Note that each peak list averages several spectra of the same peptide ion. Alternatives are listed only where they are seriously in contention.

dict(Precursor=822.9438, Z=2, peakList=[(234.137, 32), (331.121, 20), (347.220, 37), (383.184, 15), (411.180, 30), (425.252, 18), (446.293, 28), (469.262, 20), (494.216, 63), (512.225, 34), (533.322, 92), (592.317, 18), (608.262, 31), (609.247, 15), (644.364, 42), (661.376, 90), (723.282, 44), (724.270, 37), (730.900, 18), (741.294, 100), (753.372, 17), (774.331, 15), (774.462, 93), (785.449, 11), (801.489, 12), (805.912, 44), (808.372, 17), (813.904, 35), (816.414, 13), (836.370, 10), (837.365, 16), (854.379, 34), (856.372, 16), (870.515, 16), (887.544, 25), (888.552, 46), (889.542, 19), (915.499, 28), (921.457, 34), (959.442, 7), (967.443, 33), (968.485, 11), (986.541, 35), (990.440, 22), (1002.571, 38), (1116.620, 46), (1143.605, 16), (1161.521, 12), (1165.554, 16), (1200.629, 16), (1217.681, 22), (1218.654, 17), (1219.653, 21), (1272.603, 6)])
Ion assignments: 234.137 is y2; 331.121 is int TND; 347.220 is y3; 411.180 is b4-NH3; 446.293 is y4; 512.225 is b5-NH3; 533.322 is y5; 644.364 is y6-NH3; 661.376 is y6; 741.294 is b7-NH3; 774.462 is y7; 854.379 is b8-NH3; 870.515 is y8-NH3; 887.544 is y8; 967.443 is b9-NH3; 1002.571 is y9; 1116.620 is y10; 1200.629 is y11-NH3; 1217.681 is y11
ID: QGLETNDLLQSVLSK
Reliability: 99%
Modifications: none
Calculated monoisotopic mass: 1643.8730 Da
Matched intensity: 52%
Backbone bonds with an ion: 10 of 14
Stretches of unproven order: Q1-E4, S14-K15

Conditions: Biological source: Zea mays. Fragmentation type: CID.